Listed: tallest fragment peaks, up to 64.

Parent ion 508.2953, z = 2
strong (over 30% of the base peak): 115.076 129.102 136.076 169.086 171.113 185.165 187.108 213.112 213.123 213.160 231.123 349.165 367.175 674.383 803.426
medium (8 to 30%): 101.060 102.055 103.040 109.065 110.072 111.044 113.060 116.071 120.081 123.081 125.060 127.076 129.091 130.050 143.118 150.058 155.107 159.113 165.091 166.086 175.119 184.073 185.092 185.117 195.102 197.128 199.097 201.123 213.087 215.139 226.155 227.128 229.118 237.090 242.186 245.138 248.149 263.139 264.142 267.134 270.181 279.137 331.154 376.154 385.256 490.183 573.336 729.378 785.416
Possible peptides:
1. LVETSTPLR	99%
Modifications: none
Formula: C44H78N12O15
Theoretical neutral mass: 1014.5710 Da
Intensity explained: 23%
Bond coverage: 5 of 8
Organism: Mus musculus
Order taken from the database: L1-V2, S5-T6, P7-L8
Matched peaks:
m/z 102.055: Imm-E
m/z 175.119: y1
m/z 185.165: a2
m/z 213.160: b2
m/z 385.256: y3
m/z 573.336: y5
m/z 674.383: y6
m/z 785.416: y7-H2O
m/z 803.426: y7

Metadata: Derived from Mus musculus. A protease was not used on the sample before the peptides were measured. Fragmentation type: HCD.